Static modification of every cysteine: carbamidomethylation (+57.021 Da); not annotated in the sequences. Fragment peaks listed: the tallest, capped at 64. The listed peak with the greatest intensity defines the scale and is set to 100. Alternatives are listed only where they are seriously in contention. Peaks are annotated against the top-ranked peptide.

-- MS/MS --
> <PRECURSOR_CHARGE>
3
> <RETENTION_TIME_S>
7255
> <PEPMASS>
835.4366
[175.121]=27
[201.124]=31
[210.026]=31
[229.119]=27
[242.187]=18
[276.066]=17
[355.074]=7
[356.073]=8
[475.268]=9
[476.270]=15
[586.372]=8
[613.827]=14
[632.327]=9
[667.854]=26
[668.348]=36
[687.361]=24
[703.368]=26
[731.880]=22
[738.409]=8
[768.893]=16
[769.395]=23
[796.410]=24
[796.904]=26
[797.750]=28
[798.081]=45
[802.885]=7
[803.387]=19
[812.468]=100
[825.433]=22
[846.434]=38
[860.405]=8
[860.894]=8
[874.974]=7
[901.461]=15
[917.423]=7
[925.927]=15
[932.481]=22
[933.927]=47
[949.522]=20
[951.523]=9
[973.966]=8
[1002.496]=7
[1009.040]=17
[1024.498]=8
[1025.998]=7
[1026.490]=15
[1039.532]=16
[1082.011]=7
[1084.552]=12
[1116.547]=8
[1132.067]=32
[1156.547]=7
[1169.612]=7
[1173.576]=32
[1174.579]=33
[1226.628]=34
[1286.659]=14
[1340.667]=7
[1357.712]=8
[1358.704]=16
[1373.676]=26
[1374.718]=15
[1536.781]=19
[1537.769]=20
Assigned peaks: 175.121 y1, 586.372 y6, 812.468 y8, 949.522 y9, 475.268 y9^2, 1169.612 y11, 1226.628 y12, 613.827 y12^2, 1373.676 y13, 687.361 y13^2, 1536.781 y14, 768.893 y14^2, 825.433 y15^2, 874.974 y16^2, 932.481 y17^2, 1132.067 y21^2, 797.750 y22^3, 242.187 b2, 668.348 b12^2, 951.523 b9-NH3, 476.270 b9-NH3^2, 1374.718 b13-H2O, 1537.769 b14-H2O, 769.395 b14-H2O^2, 798.081 y22^3 13C
Leading candidate: IKADNVDVIYFGGYHPEGGLLAR (confidence 99%)
Monoisotopic mass: 2503.2860 Da
Matched intensity: 48%
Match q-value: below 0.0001
Measured neutral mass: 2503.288 Da
Order not fixed by the main ion series: A3-V6, G13-Y14, P16-E17, G18-A22

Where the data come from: The protein sample was treated with trypsin for digestion. Spectra were acquired on Q Exactive.